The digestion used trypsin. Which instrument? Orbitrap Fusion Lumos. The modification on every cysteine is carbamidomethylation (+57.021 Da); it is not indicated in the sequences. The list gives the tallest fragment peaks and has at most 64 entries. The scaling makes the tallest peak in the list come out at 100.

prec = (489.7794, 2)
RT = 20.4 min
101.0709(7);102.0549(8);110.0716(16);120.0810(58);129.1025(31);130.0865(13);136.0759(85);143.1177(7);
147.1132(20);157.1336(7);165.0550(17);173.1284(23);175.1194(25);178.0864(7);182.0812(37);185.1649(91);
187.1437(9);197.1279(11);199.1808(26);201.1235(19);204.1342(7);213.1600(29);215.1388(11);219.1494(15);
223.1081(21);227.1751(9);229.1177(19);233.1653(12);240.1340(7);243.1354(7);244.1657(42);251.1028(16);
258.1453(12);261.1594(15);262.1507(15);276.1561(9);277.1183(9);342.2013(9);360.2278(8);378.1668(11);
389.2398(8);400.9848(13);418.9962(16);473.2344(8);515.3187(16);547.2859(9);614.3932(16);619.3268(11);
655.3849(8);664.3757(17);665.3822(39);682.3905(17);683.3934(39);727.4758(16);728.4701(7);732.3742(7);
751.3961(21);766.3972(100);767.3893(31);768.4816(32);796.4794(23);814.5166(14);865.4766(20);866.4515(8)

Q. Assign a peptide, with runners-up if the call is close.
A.
- LVFETLEK | secure

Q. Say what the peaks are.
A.
mz,ion
102.0549,imm E
120.0810,imm F
129.1025,y1-H2O
130.0865,y1-NH3
147.1132,y1
185.1649,a2
213.1600,b2
258.1453,y2-H2O
276.1561,y2
360.2278,b3
378.1668,internal FET
389.2398,y3
619.3268,y5
766.3972,y6
865.4766,y7

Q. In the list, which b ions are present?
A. b2 and b3.

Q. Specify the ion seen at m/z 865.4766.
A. m/z 865.4766: y7, the last 7 residues (VFETLEK), charge 1+.

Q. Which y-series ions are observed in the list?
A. y1, y2, y3, y5, y6 and y7.